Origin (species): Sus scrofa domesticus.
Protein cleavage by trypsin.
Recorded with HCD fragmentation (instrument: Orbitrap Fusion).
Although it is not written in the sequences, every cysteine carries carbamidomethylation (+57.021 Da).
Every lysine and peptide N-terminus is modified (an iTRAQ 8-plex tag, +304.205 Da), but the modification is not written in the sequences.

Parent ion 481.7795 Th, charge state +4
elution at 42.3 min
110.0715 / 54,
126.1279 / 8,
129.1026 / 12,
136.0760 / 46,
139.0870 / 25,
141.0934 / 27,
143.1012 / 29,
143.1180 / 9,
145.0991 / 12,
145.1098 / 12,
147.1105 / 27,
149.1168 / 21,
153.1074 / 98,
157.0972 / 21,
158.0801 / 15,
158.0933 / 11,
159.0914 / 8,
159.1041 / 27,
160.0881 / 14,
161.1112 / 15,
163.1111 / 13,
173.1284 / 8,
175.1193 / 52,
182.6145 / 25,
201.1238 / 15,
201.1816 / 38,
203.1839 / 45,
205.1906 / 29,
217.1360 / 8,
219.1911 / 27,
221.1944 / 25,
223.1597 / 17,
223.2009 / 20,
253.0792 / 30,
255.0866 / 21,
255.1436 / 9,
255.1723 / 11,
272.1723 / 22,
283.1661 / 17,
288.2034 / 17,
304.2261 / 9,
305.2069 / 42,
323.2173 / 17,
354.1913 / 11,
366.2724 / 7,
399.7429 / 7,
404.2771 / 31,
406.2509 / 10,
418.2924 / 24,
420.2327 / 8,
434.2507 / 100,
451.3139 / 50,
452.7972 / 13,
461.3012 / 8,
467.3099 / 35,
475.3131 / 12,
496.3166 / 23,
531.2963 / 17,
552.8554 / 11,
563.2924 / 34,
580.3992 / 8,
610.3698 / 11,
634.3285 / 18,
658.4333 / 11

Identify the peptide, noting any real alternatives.
EEAADLSSLKPR, probability 99%

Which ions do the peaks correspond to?
  434.2507 b1
  175.1193 y1
  563.2924 b2
  496.3166 y6^2+
  272.1723 y2
  634.3285 b3
  452.7972 y5^2+
  610.3698 y8^2+
  552.8554 y7^2+
  158.0933 y1-NH3
  255.1436 y2-NH3

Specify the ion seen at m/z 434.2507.
m/z 434.2507 is due to b1, that is, the first residue (E), charge 1+.